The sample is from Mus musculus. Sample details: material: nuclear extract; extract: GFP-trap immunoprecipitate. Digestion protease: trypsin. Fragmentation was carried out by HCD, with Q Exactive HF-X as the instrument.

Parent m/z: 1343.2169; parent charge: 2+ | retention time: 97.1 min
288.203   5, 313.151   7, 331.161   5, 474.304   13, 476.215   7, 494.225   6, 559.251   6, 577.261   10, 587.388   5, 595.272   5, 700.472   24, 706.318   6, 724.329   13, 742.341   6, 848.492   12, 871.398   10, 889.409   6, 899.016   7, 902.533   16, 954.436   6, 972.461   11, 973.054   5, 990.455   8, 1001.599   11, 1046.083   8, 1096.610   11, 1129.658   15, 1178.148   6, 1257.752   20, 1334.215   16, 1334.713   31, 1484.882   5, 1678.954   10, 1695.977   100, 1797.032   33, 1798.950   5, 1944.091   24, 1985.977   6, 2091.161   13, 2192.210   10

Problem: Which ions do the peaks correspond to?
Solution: y2 +LR (288.203), y4 +SV (474.304), y5 +I (587.388), y6 +L (700.472), y8 +SD (902.533), y9 +V (1001.599), y10 +Q (1129.658), y11 +K (1257.752), y13 +NI (1484.882), y15 +PN (1695.977), y15^2+ (848.492), y16 +T (1797.032), y16^2+ (899.016), y17 +F (1944.091), y18 +F (2091.161), y18^2+ (1046.083), y19 +T (2192.210), y19^2+ (1096.610), y20^2+ +Y (1178.148), b4 (331.161), b5 +Y (494.225), b6 +T (595.272), b7 +F (742.341), b8 +F (889.409), b9 +T (990.455), b18 (1985.977), y15-17 (1678.954), b4-18 (313.151), b5-18 (476.215), b6-18 (577.261), b7-18 (724.329), b8-18 (871.398), p-18^2+ (1334.215), p-17^2+ (1334.713), internal-YTFF (559.251)

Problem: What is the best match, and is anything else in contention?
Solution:
1. TGTAYTFFTPNNIKQVSDLISVLR [99%]

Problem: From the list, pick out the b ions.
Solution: b4, b5, b6, b7, b8, b9 and b18.

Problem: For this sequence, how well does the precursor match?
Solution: The calculated m/z comes out at 1343.2160, for an error of +0.7 ppm.

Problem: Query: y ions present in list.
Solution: y2, y4, y5, y6, y8, y9, y10, y11, y13, y15, y16, y17, y18, y19 and y20.

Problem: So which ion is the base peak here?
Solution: At m/z 1695.977 the ion is y15, which denotes the last 15 residues (PNNIKQVSDLISVLR), charge 1+.